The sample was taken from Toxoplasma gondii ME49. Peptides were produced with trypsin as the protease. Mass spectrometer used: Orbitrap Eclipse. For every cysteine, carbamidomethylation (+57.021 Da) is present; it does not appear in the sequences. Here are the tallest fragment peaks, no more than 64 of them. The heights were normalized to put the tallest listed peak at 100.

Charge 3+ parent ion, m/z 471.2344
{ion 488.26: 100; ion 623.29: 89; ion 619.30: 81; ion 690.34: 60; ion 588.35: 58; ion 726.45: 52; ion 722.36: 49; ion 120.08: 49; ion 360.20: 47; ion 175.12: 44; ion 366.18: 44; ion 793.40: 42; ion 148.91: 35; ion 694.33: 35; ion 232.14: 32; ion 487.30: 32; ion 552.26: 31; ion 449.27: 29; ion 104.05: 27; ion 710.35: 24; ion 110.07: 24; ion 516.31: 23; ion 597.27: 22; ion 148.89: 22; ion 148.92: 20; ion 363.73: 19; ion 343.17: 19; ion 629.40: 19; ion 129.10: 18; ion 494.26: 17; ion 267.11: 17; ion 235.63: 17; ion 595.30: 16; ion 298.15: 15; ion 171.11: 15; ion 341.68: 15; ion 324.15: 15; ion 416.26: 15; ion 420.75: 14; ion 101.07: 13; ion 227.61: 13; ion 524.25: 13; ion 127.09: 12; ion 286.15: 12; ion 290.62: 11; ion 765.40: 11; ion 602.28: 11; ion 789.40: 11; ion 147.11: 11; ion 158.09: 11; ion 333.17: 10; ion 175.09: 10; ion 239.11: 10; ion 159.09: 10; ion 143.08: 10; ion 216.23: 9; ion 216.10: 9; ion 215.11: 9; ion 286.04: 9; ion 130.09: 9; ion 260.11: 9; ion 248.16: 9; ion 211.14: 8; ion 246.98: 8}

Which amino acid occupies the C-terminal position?
It is arginine (R).

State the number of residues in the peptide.
Its length is 12 residues.

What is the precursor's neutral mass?
Evaluating 3 × (m/z − 1.00728) gives 1410.681 Da.

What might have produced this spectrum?
VEHWAVAMQQGR
Estimated confidence: 99%
Other candidates: none

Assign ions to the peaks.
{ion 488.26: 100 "y4"; ion 623.29: 89 "b5"; ion 619.30: 81 "y5"; ion 690.34: 60 "y6"; ion 588.35: 58 "none"; ion 726.45: 52 "none"; ion 722.36: 49 "b6"; ion 120.08: 49 "none"; ion 360.20: 47 "y3"; ion 175.12: 44 "y1"; ion 366.18: 44 "b3"; ion 793.40: 42 "b7"; ion 148.91: 35 "none"; ion 694.33: 35 "none"; ion 232.14: 32 "y2"; ion 487.30: 32 "none"; ion 552.26: 31 "b4"; ion 449.27: 29 "none"; ion 104.05: 27 "imm M"; ion 710.35: 24 "none"; ion 110.07: 24 "imm H"; ion 516.31: 23 "none"; ion 597.27: 22 "none"; ion 148.89: 22 "none"; ion 148.92: 20 "none"; ion 363.73: 19 "none"; ion 343.17: 19 "y3-17"; ion 629.40: 19 "none"; ion 129.10: 18 "none"; ion 494.26: 17 "internal HWAV"; ion 267.11: 17 "internal EH"; ion 235.63: 17 "none"; ion 595.30: 16 "a5"; ion 298.15: 15 "none"; ion 171.11: 15 "internal AV"; ion 341.68: 15 "none"; ion 324.15: 15 "internal HW"; ion 416.26: 15 "none"; ion 420.75: 14 "none"; ion 101.07: 13 "imm Q"; ion 227.61: 13 "none"; ion 524.25: 13 "none"; ion 127.09: 12 "none"; ion 286.15: 12 "none"; ion 290.62: 11 "none"; ion 765.40: 11 "none"; ion 602.28: 11 "y5-17"; ion 789.40: 11 "y7"; ion 147.11: 11 "none"; ion 158.09: 11 "y1-17"; ion 333.17: 10 "none"; ion 175.09: 10 "none"; ion 239.11: 10 "internal EH-28"; ion 159.09: 10 "imm W"; ion 143.08: 10 "none"; ion 216.23: 9 "none"; ion 216.10: 9 "none"; ion 215.11: 9 "y2-17"; ion 286.04: 9 "none"; ion 130.09: 9 "none"; ion 260.11: 9 "internal MQ"; ion 248.16: 9 "none"; ion 211.14: 8 "none"; ion 246.98: 8 "none"}

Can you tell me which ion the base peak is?
m/z 488.26, ion y4, the last 4 residues (QQGR), charge 1+.

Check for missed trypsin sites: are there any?
No missed cleavages.

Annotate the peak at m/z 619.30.
The peak at m/z 619.30 is assigned to y5, which represents the last 5 residues (MQQGR), charge 1+.

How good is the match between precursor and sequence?
The m/z should be 471.2348 in theory, so the error is -0.9 ppm.